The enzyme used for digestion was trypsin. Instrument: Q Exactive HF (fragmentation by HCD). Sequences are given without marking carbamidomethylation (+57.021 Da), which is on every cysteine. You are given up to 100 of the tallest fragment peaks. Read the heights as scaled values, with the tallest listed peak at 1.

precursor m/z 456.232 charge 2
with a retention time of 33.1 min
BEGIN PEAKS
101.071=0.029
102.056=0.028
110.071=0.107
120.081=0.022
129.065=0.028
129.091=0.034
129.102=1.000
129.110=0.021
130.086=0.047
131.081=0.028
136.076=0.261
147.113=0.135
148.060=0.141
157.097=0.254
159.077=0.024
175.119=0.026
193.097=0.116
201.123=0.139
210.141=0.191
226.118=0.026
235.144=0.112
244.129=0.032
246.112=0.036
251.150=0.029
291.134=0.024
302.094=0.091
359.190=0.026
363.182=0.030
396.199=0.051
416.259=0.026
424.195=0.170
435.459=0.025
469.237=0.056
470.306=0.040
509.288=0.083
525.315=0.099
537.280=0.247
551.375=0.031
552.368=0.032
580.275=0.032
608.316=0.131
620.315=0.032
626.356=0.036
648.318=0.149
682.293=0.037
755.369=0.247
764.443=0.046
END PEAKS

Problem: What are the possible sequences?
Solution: GVSAQHLAE (secure, 98%)

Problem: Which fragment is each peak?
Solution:
imm. Q: 101.071
imm. E: 102.056
imm. H: 110.071
a2: 129.102
internal-SA-CO: 131.081
y1: 148.060
b2: 157.097
internal-SA: 159.077
b3-H2O: 226.118
b3: 244.129
internal-HL: 251.150
internal-SAQH: 424.195
y4: 469.237
b6: 580.275
y7: 755.369

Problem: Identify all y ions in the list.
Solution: y1, y4 and y7.

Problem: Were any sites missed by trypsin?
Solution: Missed sites: 0.